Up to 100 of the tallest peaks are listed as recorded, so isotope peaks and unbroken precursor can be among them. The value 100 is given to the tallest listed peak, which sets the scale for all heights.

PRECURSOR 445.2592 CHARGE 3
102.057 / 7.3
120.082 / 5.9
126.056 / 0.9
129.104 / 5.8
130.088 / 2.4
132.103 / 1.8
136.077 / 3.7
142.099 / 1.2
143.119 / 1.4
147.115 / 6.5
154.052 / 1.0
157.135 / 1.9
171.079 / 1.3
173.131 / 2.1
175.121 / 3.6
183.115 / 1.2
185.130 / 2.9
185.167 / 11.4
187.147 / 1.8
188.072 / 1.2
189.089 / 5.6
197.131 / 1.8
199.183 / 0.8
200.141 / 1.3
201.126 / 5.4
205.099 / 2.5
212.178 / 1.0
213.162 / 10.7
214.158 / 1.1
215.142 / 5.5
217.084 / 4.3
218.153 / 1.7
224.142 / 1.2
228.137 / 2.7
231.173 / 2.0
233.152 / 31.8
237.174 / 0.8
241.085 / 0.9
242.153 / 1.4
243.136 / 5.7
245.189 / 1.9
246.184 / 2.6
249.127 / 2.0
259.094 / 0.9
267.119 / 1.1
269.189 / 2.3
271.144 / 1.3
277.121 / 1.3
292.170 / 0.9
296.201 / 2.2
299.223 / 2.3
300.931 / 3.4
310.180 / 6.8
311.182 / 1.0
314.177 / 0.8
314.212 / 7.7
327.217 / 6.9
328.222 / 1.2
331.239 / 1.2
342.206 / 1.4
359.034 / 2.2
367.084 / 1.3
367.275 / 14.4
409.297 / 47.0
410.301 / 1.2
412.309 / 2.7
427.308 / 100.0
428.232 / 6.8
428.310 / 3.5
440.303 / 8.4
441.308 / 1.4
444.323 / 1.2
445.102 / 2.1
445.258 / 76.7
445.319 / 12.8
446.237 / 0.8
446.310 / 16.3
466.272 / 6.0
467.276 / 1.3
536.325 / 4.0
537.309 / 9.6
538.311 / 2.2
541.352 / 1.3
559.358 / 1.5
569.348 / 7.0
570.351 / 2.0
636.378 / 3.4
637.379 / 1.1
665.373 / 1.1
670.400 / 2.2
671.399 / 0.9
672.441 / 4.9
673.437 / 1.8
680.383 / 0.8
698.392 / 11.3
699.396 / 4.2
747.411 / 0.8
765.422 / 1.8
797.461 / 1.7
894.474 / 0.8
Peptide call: RGIIEEVAGVYK
Reliability: 99%
Modifications: none; Formula: C60H100N16O18; Mass error: +11.7 ppm; Backbone bonds with an ion: 8 of 11; Order not shown by the fragments: R1-I3, G9-V10
Assigned peaks: 102.057 -> imm(E); 129.104 -> y1-H2O+; 130.088 -> y1-NH3+; 136.077 -> imm(Y); 147.115 -> y1+; 292.170 -> y2-H2O+; 299.223 -> a3+; 310.180 -> y2+; 311.182 -> y2+ M+1; 327.217 -> b3+; 328.222 -> b3+ M+1; 412.309 -> a4+; 440.303 -> b4+; 441.308 -> b4+ M+1; 445.258 -> precursor+++; 466.272 -> y4+; 467.276 -> y4+ M+1; 537.309 -> y5+; 538.311 -> y5+ M+1; 541.352 -> a5+; 569.348 -> b5+; 570.351 -> b5+ M+1; 636.378 -> y6+; 637.379 -> y6+ M+1; 670.400 -> a6+; 671.399 -> a6+ M+1; 680.383 -> b6-H2O+; 698.392 -> b6+; 699.396 -> b6+ M+1; 747.411 -> y7-H2O+; 765.422 -> y7+; 797.461 -> b7+; 894.474 -> y8+

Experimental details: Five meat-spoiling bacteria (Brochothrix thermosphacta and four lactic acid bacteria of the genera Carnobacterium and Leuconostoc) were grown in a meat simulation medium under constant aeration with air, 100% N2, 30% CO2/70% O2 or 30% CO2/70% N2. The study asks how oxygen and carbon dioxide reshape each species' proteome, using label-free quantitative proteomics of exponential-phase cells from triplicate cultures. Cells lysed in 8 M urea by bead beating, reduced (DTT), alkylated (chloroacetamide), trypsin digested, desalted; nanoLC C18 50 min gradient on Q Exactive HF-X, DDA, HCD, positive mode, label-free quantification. Sample conditions: material: bacterial cells; medium: meat simulation medium; time: exponential growth phase. The peptides result from digestion with trypsin. Recorded with HCD fragmentation (instrument: Q Exactive HF-X).